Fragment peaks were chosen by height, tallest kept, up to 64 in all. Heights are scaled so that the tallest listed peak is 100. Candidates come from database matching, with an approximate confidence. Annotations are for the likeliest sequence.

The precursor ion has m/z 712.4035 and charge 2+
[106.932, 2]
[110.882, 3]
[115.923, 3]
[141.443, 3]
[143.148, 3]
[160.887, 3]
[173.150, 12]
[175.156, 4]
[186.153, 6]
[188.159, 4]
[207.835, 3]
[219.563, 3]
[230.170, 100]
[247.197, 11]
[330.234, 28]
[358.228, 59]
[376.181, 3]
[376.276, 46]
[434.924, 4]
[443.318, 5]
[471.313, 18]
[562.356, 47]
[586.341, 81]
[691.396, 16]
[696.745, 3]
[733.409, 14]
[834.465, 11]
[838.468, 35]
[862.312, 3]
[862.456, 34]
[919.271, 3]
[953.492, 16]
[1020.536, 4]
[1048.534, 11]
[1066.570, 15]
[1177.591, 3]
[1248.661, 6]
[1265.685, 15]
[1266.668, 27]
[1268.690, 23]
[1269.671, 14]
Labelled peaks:
y1 +K(+229.16) 376.28
y2 +W 562.36
y3 +E 691.40
y4 +F 838.47
y5 +D 953.49
y6 +L 1066.57
b1 +(+229.16)-Q 358.23
b2 +L 471.31
b3 +D 586.34
b4 +F 733.41
b5 +E 862.46
b6 +W 1048.53
a1 330.23
a2 443.32
a6 1020.54
cleaved tag 230.17
Peptide matches:
  (+229.16)-QLDFEWK(+229.16) 99%
Formula: C62[13C]8H104N12[15N]2O17
Theoretical neutral mass: 1422.7913 Da
Precursor mass error: +0.8 ppm
Share of listed intensity explained: 75%
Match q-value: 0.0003
Protein: 5'-AMP-activated protein kinase catalytic subunit alpha-2 (PRKAA2, P54646)
Neutral mass: 1422.792 Da

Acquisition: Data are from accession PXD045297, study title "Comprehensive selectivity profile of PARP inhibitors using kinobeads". Sample: Homo sapiens. Sample details: material: lysate mix of HEK293, K-562, HepG2 cells and placenta; method: kinobeads pull-down, TMT labelled. The protease here was trypsin.